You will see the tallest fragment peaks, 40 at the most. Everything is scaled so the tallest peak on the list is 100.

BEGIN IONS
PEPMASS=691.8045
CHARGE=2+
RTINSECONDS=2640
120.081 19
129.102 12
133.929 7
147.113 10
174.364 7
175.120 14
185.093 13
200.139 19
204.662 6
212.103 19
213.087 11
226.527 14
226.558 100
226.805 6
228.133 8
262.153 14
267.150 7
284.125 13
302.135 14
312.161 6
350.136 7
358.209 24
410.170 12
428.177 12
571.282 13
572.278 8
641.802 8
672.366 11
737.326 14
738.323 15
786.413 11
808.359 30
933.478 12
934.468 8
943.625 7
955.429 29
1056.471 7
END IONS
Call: DPNTFASSC[+57.0215]LDR
Probability: 0.99
PTMs: carbamidomethylation on C9
Elemental formula: C56H87N17O22S
Precursor error: +0.9 ppm
Backbone bonds with an ion: 6 of 11
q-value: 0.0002
Neutral mass: 1381.594 Da
Stretches of unproven order: D1-P2, S7-D11
Identified fragments: {"imm F": 120.081, "y(1)": 175.120, "a(2)": 185.093, "b(2)": 213.087, "b(4)-H2O": 410.170, "b(4)": 428.177, "y(6)": 737.326, "y(7)": 808.359, "y(8)": 955.429, "y(9)": 1056.471}

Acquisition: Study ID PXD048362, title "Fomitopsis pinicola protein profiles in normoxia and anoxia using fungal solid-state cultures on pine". The material is from Fomitopsis pinicola. Proteolysis: trypsin. For these measurements the instrument was Orbitrap Exploris 480.